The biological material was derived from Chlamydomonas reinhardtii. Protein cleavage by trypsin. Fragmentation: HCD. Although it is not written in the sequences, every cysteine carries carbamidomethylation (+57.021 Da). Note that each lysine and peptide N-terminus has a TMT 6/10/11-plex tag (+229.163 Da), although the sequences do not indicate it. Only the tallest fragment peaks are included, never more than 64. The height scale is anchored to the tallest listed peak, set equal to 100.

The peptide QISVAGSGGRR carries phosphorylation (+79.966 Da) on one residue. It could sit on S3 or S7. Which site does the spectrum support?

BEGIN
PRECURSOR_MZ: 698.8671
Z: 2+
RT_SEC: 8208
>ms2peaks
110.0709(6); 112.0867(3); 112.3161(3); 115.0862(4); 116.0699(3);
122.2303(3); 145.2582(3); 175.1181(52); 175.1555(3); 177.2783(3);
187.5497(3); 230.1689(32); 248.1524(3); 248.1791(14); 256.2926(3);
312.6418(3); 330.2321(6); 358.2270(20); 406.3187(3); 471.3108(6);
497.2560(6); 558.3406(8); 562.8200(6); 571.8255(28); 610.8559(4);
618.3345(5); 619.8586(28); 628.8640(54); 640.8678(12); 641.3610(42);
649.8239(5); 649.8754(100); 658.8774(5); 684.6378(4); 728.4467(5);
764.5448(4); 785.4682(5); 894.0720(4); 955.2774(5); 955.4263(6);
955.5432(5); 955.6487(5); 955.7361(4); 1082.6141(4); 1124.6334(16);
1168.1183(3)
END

The signal assigned to b3 at 558.3406, b5 at 728.4467 and b6 at 785.4682 is compatible with S7 and not with S3. The peptide is QISVAGS[Phospho]GGRR; the site is S7.

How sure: 0.99
Annotation: 175.1181 is y1 | 358.2270 is b1 | 471.3108 is b2 | 558.3406 is b3 | 728.4467 is b5 | 785.4682 is b6 | 1124.6334 is b10-H3PO4 | 562.8200 is b10-H3PO4 2+ | 330.2321 is a1 | 649.8754 is parent-H3PO4 2+ | 112.0867 is immonium R-NH3 | 230.1689 is cleaved tag